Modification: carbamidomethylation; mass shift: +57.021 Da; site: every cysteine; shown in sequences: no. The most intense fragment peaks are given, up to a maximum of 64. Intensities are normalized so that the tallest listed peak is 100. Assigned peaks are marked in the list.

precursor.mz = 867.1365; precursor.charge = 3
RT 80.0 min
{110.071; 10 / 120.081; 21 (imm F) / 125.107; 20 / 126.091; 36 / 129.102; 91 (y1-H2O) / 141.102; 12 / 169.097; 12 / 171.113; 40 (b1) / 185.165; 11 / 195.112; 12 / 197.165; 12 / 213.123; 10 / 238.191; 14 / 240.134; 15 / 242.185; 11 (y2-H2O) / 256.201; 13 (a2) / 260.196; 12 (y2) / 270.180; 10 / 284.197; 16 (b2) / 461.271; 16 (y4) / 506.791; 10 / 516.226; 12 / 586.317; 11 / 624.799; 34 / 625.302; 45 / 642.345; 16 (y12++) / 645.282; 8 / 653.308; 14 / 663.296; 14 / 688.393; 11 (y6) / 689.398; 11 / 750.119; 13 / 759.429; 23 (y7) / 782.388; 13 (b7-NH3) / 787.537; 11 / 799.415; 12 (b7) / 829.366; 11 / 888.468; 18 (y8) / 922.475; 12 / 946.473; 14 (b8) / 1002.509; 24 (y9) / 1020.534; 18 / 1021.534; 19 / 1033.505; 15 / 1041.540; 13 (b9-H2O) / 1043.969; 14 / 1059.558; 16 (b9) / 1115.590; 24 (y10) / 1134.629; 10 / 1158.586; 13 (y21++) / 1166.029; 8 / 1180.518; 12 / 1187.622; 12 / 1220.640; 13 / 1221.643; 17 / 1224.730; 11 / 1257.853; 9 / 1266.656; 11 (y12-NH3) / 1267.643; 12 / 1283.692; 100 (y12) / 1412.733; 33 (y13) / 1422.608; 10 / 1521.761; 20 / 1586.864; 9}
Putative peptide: (ac)-KISELDAFLKEPALNEANLSNLK, 99%
Mods: acetylation on the N-terminus
Elemental formula: C116H191N29O38
Monoisotopic mass: 2598.3905 Da
Precursor error: -1.1 ppm
Share of listed intensity explained: 49%
Bond coverage: 14 of 22
Taxon: Homo sapiens
Neutral mass: 2598.388 Da
Residues whose order the peaks leave open: S3-A7, P12-A13, N18-L19, S20-N21, L22-K23

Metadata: This sample is of Homo sapiens origin. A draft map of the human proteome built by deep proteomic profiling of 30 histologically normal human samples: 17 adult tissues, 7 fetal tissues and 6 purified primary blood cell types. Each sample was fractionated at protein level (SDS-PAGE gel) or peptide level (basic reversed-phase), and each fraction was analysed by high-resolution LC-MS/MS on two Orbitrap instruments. Recorded for this sample: clinical group: histologically normal; time: adult; material: B cells; extract: SDS-PAGE gel protein fractionation; method: gel fractionation, LTQ Orbitrap Elite; fraction: 18. Protein cleavage by trypsin. Note that fragmentation was by HCD.